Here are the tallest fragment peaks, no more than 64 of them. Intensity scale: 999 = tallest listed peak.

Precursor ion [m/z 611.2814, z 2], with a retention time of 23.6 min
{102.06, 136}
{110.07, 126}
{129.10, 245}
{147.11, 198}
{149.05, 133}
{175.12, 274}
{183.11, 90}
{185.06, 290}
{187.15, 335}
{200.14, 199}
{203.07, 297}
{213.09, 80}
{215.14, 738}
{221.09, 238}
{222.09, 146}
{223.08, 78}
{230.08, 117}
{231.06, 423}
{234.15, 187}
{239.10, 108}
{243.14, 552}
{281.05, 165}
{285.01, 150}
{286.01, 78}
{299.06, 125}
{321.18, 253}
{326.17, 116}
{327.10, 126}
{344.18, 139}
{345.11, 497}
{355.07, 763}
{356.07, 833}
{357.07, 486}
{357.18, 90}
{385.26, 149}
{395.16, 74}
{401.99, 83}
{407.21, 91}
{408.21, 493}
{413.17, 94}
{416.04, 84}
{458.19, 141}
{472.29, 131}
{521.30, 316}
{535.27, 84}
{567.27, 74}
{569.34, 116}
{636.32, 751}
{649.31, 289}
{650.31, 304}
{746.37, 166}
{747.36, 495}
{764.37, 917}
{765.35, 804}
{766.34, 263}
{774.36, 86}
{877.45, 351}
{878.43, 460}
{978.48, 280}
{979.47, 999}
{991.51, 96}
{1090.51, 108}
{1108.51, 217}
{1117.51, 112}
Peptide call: DDNLQDLSSSK 0.90
PTMs: none; Chemical formula: C48H80N14O23; Monoisotopic mass: 1220.5521 Da; Protein match: Dynamin-like GTPase MGM1, mitochondrial (MGM1, P32266); Location: 583-593; Taxon: Saccharomyces cerevisiae; Precursor neutral mass: 1220.548 Da; Residues the ladder does not order: none
Marked peaks:
y1-18: 129.10
y1: 147.11
a2: 203.07
b2: 231.06
y2: 234.15
y3: 321.18
b3-18: 327.10
b3: 345.11
LQD internal: 357.18
y4: 408.21
b4: 458.19
y5: 521.30
y6: 636.32
y7-18: 746.37
y7-17: 747.36
y9: 991.51

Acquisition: The origin of the sample is Saccharomyces cerevisiae. Conditions of this sample: material: mitochondria; genotype: wild type; method: Orbitrap Exploris 480, DDA positive mode. The proteins were cleaved with trypsin. MS2 fragmentation method: HCD.